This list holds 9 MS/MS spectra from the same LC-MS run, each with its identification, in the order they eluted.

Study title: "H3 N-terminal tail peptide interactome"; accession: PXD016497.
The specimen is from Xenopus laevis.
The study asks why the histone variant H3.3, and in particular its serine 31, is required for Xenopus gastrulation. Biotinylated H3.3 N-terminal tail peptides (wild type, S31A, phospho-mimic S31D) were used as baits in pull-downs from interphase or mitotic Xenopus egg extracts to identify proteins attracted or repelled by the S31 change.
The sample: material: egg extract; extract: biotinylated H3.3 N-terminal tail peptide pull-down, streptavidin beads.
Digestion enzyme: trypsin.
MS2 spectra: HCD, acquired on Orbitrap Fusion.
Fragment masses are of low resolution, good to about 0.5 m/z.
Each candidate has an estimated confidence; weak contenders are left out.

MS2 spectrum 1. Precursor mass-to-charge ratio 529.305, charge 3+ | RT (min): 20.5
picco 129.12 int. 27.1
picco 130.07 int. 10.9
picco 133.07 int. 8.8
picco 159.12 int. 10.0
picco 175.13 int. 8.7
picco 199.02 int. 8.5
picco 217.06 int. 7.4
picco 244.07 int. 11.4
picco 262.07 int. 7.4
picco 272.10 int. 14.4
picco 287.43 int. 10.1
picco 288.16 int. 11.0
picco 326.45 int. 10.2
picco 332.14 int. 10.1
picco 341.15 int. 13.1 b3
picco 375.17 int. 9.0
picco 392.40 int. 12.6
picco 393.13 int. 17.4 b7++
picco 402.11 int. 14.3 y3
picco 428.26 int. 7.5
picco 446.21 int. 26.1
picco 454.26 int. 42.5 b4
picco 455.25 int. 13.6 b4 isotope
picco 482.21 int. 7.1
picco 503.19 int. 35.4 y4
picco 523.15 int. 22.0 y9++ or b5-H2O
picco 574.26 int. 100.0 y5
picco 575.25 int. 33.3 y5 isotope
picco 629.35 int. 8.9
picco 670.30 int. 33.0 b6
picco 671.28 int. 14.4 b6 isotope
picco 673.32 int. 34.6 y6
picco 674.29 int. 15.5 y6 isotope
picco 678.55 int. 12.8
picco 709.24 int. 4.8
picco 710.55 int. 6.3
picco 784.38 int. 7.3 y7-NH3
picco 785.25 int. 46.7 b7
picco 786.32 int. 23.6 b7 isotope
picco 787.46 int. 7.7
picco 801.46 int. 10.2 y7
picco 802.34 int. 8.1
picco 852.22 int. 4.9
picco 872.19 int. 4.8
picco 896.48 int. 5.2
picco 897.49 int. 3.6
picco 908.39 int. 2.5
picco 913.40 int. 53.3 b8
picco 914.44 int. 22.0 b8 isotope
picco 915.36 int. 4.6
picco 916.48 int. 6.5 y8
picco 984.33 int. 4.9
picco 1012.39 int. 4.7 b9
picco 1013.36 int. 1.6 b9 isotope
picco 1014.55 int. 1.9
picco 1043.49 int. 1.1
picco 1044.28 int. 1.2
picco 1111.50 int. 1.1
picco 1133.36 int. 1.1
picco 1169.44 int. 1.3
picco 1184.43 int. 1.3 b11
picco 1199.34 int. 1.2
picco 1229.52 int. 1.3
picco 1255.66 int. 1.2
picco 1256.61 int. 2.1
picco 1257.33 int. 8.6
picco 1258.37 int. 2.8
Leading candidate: RLAISEDQVATVRK, 99%

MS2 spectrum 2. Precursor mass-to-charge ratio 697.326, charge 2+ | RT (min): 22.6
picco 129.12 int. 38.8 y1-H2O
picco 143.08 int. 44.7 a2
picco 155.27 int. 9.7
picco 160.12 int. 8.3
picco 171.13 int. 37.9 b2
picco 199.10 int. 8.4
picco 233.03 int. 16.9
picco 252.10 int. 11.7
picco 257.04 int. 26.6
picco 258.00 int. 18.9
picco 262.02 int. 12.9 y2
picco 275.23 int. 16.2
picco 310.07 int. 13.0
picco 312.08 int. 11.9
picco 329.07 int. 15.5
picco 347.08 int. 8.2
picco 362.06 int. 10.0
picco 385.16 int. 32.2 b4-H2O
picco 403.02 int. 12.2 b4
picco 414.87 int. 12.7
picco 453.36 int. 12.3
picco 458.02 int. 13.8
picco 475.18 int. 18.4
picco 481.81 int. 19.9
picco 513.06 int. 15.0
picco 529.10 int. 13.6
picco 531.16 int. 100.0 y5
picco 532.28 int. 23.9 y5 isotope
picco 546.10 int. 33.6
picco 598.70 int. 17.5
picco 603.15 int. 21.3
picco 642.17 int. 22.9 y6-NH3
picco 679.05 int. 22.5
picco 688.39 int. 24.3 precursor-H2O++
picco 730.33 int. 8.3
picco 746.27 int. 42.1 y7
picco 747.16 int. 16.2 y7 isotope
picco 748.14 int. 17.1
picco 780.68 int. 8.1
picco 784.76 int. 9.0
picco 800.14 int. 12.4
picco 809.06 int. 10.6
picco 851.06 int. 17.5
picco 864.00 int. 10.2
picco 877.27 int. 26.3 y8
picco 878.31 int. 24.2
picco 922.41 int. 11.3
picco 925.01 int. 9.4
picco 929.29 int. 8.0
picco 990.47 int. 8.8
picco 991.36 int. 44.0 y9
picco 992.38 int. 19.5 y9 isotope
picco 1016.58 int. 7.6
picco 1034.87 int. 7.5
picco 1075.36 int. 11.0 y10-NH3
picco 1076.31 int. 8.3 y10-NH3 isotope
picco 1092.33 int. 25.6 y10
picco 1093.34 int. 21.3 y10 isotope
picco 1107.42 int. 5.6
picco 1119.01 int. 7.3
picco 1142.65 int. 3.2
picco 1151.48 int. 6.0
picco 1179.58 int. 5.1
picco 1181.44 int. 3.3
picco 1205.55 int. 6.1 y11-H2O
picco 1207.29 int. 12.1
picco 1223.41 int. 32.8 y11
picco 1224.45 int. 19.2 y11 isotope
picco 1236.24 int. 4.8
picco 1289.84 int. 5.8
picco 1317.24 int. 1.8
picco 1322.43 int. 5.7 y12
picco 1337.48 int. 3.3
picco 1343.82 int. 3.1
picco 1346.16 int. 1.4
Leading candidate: AVMTNMSQPTADK, 99%

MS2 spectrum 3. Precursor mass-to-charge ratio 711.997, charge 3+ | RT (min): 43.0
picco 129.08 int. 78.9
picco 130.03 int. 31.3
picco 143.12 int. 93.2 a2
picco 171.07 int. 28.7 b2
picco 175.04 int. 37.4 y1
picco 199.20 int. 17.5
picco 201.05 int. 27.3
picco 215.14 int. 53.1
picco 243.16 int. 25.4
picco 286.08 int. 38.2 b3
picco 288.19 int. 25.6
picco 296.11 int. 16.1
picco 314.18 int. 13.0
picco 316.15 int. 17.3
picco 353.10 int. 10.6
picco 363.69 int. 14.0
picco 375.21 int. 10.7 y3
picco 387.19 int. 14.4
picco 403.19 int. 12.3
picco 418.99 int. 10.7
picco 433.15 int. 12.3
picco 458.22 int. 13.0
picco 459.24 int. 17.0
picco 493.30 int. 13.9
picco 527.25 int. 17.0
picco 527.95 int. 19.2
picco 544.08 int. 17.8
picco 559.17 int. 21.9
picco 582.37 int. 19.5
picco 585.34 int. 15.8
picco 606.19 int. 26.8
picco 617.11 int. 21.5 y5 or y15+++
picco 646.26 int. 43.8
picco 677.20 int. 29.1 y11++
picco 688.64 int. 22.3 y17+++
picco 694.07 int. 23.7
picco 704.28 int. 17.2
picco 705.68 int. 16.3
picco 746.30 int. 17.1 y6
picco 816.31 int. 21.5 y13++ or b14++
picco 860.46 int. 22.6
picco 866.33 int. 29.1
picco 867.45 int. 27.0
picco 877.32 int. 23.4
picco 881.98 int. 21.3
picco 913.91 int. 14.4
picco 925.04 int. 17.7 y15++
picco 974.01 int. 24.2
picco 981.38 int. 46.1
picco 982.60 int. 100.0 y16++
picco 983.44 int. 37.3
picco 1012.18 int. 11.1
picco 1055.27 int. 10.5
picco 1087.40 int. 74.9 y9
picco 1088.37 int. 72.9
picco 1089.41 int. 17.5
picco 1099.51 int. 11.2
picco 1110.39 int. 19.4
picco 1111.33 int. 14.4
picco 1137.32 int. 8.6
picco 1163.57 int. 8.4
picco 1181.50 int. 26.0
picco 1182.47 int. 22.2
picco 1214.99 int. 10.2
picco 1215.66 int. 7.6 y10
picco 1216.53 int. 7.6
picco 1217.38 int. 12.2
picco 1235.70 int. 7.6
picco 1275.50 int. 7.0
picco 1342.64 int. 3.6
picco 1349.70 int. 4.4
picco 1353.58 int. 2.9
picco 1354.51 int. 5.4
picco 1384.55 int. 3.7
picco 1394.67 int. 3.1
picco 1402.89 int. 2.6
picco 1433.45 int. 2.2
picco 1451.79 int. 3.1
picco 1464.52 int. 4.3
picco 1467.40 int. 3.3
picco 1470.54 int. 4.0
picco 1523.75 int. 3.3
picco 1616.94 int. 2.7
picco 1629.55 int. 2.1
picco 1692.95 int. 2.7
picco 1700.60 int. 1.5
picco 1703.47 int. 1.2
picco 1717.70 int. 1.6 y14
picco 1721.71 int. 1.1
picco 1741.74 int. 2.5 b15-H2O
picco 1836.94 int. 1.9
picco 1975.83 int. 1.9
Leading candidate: AVDMSYDHKPEDELELSR, 99%

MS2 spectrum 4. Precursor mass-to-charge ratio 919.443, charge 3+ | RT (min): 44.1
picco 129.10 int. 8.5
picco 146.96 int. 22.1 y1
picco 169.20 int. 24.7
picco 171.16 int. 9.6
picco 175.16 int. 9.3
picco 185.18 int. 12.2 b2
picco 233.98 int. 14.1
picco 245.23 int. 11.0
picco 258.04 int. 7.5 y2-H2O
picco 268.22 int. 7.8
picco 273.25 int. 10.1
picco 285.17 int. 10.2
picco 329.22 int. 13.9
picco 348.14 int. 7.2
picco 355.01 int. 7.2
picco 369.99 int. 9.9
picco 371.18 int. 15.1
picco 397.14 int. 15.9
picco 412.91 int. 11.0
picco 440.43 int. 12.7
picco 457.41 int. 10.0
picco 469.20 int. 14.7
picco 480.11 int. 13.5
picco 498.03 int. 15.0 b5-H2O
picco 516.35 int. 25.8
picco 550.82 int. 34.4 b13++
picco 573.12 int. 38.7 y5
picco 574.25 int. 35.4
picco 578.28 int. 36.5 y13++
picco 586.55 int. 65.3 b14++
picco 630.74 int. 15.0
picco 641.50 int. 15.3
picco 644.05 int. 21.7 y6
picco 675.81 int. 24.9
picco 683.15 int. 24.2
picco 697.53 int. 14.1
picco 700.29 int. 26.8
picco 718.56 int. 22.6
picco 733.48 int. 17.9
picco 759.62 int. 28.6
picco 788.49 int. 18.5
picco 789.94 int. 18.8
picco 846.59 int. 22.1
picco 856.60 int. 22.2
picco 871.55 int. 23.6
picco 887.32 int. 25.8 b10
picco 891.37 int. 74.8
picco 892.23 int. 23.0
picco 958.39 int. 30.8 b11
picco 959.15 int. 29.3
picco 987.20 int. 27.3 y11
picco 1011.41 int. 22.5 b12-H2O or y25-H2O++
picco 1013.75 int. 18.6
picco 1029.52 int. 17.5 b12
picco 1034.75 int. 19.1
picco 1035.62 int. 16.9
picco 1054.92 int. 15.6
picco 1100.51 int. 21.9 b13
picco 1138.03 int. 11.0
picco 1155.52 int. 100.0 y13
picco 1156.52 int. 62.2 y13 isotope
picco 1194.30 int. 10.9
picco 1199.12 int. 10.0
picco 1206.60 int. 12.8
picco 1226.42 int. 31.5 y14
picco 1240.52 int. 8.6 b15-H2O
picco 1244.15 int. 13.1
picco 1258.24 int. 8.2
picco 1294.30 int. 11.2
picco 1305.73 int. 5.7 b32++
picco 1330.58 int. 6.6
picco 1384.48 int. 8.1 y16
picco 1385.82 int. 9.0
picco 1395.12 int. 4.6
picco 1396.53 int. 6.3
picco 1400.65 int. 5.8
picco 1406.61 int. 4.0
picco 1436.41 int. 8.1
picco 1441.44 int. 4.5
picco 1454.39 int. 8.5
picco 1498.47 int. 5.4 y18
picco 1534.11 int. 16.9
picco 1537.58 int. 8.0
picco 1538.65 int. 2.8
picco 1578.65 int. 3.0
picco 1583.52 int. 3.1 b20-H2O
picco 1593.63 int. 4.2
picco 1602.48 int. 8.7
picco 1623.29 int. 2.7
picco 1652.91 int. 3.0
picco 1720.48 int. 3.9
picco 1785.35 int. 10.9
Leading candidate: LASM(+15.99)PSGGAVAAAASGGSAAPAAGGSAAPAEEK, 98%

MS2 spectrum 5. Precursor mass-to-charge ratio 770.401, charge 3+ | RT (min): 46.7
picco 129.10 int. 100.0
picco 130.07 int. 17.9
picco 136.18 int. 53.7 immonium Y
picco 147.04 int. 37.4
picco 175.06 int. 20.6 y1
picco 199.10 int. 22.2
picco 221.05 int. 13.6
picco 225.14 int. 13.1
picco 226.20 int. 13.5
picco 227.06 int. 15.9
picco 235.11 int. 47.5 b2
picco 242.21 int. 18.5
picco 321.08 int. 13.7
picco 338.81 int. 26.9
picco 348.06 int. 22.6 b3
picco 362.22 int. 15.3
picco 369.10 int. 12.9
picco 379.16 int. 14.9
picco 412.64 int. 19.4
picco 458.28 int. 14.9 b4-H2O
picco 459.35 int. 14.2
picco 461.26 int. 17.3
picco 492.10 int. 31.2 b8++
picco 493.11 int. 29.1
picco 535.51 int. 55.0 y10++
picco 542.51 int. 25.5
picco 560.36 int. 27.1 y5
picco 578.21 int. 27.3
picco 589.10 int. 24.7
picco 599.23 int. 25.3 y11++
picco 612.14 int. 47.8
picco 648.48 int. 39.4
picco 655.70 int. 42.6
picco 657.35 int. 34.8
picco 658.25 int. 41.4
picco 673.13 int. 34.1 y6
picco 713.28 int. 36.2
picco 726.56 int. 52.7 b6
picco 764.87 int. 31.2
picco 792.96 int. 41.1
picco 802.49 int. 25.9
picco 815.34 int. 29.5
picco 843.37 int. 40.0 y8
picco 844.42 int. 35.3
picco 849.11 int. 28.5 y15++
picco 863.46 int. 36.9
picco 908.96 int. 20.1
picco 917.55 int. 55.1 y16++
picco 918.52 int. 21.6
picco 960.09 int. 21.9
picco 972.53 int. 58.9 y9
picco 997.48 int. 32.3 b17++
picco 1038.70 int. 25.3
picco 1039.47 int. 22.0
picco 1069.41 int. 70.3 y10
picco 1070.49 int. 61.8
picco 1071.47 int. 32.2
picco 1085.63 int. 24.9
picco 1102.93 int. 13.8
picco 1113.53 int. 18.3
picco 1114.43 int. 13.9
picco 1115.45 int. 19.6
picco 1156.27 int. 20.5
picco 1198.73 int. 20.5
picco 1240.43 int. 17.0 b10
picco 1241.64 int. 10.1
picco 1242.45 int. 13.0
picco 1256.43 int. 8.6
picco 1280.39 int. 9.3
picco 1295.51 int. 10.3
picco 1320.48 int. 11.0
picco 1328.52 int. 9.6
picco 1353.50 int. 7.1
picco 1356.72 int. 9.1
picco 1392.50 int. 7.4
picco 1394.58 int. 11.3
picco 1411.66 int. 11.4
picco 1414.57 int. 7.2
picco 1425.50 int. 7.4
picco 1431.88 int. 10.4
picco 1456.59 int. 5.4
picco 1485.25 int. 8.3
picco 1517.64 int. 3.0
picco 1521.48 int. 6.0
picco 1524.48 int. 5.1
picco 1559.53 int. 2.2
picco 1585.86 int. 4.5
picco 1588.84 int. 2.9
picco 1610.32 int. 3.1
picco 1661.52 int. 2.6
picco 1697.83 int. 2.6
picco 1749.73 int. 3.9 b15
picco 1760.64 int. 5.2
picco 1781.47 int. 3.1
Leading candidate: YALQHIQEEKPEGLINEAAR, 99%

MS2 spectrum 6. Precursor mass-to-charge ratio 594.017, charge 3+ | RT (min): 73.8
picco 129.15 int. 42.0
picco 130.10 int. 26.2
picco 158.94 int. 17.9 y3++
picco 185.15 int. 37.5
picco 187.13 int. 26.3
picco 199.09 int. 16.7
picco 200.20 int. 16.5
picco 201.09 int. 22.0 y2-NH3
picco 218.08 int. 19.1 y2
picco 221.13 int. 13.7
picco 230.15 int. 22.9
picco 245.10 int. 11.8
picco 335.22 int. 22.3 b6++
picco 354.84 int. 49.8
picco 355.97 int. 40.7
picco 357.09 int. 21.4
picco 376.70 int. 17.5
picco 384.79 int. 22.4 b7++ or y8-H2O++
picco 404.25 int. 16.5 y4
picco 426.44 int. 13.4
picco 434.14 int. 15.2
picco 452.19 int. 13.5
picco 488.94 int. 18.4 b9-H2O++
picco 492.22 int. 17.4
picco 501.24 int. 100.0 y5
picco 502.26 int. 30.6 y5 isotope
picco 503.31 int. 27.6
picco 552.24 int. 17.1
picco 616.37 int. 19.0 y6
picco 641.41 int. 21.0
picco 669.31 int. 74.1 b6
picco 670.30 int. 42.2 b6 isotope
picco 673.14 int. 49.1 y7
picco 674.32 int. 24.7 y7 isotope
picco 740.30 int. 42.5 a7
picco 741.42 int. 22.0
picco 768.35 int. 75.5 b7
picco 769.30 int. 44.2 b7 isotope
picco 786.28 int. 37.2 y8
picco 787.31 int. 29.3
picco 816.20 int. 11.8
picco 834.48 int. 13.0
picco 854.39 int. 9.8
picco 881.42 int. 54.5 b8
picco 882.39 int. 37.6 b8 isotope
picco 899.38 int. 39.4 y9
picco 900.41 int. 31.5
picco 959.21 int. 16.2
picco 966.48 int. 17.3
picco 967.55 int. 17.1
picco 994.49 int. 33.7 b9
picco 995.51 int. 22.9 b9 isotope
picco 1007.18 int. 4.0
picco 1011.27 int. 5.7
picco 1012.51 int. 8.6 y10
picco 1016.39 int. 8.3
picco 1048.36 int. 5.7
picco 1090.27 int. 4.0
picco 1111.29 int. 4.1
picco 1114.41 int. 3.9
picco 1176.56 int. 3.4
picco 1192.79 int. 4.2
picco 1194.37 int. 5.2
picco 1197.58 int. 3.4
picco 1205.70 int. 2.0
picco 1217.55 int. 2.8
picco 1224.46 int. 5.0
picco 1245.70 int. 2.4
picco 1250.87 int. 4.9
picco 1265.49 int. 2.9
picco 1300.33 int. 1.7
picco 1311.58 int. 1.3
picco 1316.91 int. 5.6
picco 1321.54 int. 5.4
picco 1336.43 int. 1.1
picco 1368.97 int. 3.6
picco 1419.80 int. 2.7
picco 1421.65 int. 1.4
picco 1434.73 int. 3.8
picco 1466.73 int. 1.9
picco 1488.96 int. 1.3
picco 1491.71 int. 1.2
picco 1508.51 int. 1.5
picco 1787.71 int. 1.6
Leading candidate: IRGDINVLLIGDPSVAK, 99%

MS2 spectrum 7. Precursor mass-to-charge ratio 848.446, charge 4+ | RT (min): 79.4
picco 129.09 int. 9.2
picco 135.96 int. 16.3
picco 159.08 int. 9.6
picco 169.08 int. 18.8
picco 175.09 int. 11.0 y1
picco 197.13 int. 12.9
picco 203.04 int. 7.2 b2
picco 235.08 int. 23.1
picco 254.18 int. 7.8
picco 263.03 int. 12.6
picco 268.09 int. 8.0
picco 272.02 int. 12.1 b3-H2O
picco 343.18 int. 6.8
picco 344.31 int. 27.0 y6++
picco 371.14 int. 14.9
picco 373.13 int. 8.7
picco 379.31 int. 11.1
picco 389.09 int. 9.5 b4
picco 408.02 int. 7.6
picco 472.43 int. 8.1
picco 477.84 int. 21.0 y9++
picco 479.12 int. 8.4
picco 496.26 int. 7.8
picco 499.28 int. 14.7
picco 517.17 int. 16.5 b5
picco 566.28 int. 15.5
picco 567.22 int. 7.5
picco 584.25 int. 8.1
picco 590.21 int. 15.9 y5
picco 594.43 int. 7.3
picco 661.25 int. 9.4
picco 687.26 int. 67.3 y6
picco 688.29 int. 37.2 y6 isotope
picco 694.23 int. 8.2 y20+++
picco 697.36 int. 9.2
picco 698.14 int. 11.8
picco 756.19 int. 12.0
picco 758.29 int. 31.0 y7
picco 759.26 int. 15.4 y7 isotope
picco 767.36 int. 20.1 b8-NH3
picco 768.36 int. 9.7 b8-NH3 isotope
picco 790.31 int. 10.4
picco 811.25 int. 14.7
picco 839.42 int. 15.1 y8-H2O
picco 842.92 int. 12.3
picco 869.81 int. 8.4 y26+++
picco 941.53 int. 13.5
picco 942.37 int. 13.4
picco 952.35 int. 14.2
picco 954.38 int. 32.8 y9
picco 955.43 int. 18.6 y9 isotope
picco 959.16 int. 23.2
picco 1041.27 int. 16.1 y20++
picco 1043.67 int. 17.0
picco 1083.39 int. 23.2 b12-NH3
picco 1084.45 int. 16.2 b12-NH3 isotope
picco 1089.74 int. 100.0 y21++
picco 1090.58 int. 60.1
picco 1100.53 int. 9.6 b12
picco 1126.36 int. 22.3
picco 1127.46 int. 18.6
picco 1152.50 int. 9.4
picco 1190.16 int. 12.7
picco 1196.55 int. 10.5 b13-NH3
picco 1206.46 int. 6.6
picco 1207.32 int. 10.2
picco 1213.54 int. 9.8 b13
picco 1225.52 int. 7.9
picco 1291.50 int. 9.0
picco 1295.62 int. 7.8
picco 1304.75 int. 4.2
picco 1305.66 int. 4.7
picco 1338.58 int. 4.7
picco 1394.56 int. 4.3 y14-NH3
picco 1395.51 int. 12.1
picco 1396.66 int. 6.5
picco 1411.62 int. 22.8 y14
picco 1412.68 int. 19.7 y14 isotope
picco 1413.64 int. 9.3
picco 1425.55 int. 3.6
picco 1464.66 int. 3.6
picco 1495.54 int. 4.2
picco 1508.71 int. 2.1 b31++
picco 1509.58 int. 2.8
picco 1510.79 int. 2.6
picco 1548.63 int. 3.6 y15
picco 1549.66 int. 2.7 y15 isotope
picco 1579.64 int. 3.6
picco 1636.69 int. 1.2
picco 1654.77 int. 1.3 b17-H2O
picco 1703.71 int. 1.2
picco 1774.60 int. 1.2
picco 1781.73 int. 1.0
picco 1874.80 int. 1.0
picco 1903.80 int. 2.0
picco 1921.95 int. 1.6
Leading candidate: TTSVQPGLGTASLPFQSGLHPATSTPVAPSQSIR, 90%

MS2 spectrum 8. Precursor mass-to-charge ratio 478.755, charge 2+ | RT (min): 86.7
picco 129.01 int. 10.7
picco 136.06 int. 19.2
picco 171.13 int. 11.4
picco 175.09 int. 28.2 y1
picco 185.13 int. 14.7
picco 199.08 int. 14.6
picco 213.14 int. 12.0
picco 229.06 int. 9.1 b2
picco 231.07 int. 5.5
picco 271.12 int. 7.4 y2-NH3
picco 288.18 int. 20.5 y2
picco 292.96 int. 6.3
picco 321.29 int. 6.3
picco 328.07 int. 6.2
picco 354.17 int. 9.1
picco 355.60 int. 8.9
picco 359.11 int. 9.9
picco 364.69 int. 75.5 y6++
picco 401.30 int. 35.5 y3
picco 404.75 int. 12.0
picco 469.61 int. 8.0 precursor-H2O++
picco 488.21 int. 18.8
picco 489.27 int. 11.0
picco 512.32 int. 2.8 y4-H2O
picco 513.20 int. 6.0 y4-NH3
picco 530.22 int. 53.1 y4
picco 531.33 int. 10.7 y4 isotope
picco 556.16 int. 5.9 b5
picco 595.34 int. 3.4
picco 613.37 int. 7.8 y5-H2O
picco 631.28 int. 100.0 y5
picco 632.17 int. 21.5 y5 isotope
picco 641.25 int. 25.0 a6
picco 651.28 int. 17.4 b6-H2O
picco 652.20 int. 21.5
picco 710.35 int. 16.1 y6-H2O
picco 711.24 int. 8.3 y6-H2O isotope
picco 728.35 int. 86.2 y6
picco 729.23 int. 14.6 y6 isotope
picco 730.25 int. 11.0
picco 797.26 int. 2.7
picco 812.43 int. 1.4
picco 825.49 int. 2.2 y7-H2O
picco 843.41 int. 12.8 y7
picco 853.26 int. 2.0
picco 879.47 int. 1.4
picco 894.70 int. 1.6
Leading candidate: (+42.01)-ADPTELLR, 99%

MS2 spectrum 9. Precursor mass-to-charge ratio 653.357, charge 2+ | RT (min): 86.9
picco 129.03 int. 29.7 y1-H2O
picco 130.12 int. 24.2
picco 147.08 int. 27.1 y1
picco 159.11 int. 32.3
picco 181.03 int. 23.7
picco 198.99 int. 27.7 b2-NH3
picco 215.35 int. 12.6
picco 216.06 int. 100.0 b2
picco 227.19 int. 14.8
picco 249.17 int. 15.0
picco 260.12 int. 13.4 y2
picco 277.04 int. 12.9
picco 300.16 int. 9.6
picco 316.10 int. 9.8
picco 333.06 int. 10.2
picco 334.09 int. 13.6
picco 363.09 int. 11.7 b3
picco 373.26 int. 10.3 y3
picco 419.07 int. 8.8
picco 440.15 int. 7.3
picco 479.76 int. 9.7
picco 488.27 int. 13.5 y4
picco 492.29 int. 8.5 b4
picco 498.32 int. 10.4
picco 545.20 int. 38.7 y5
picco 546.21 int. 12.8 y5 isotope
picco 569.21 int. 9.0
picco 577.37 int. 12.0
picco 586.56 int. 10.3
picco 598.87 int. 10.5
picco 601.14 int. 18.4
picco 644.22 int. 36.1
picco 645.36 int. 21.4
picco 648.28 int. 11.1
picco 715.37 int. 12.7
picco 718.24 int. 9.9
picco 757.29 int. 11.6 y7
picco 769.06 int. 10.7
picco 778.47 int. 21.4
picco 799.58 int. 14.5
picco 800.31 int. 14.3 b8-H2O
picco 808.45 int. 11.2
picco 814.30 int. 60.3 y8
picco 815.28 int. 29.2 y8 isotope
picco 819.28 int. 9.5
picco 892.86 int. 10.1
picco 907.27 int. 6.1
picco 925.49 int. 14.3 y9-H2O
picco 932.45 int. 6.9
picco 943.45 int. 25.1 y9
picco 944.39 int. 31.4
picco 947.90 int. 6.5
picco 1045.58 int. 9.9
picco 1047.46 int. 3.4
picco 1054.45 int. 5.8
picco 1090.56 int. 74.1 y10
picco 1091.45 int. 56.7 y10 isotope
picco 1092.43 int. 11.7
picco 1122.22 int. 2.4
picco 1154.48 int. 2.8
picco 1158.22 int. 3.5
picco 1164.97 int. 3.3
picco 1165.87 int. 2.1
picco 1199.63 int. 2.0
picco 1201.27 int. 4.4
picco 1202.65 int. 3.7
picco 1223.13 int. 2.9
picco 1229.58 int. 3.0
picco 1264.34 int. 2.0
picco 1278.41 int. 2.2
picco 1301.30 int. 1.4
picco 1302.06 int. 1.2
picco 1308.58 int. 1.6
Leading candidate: SQFEGIVGDLIK, 99%